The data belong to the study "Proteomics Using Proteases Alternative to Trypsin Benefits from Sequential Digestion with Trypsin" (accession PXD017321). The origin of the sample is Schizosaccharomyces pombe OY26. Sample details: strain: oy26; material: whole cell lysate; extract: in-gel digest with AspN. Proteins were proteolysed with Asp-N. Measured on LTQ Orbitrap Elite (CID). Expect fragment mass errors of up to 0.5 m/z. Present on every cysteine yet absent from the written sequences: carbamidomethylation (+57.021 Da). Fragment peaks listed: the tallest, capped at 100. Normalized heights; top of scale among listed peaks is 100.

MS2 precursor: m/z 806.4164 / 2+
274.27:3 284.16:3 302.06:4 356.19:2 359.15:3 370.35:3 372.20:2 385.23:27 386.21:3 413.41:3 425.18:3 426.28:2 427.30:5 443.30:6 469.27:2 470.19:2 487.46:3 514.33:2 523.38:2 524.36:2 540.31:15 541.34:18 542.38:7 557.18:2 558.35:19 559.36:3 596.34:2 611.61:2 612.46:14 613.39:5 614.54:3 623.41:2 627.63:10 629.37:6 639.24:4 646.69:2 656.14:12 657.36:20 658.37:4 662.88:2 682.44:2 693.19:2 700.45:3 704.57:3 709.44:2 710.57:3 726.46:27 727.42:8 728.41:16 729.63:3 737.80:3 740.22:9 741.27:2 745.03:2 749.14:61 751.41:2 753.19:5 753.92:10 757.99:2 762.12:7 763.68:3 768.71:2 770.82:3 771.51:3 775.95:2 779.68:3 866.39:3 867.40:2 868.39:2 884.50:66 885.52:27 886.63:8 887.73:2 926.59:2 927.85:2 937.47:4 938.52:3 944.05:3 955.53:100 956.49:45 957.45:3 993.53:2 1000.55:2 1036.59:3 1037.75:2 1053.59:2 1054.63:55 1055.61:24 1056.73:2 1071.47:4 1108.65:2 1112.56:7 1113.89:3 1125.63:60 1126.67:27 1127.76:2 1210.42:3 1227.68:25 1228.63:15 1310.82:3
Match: DWGKAVASANARPPTA - 0.99
Modifications: none
Chemical formula: C70H110N22O22
Share of listed intensity explained: 81%
Bond coverage: 11 of 15
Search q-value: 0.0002
Organism: Schizosaccharomyces pombe
Order taken from the database: S8-A9, P13-A16
Assigned peaks: 284.16 is b2-H2O, 302.06 is b2, 359.15 is b3, 385.23 is y4, 386.21 is y4 isotope, 469.27 is b4-H2O, 523.38 is y5-H2O, 540.31 is b5-H2O, 541.34 is y5, 542.38 is y5 isotope, 558.35 is b5, 559.36 is b5 isotope, 612.46 is y6, 613.39 is y6 isotope, 627.63 is y13^2, 629.37 is a6, 656.14 is y14^2, 657.36 is b6, 658.37 is b6 isotope, 700.45 is a7, 709.44 is y7-NH3, 726.46 is y7, 727.42 is y7 isotope, 728.41 is b7, 749.14 is y15^2, 866.39 is y9-H2O, 884.50 is y9, 885.52 is y9 isotope, 937.47 is y10-H2O, 955.53 is y10, 956.49 is y10 isotope, 1000.55 is b10, 1036.59 is y11-H2O, 1037.75 is y11-H2O isotope, 1053.59 is b11-H2O, 1054.63 is y11, 1055.61 is y11 isotope, 1071.47 is b11, 1108.65 is y12-NH3, 1125.63 is y12, 1126.67 is y12 isotope, 1227.68 is b12, 1228.63 is b12 isotope, 1310.82 is y14